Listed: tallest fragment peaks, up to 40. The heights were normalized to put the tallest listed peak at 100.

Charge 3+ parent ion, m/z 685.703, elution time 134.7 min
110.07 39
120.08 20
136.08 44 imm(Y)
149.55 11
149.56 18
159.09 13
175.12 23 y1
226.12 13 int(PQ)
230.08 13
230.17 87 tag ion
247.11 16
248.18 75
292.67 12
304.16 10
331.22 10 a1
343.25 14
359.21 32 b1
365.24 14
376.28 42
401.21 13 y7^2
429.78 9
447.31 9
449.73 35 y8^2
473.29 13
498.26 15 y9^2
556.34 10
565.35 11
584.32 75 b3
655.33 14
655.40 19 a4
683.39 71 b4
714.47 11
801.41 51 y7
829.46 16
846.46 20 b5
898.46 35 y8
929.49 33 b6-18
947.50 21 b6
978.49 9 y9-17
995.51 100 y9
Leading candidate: (+229.16)-EPQVYTLPPPAEELSR (very strong, 99%)
PTMs: a TMT 6/10/11-plex tag on the N-terminus | Calculated mass: 2054.0887 Da | Intensity explained: 64% | Cleavages seen: 9 of 15 | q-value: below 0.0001

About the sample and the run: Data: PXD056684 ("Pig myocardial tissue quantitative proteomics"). The biological source of the sample is Sus scrofa domesticus. Sample details: strain: Large White; material: myocardial tissue. The protein sample was treated with trypsin for digestion. The fragmentation method was HCD, and the measurements were made on Orbitrap Fusion.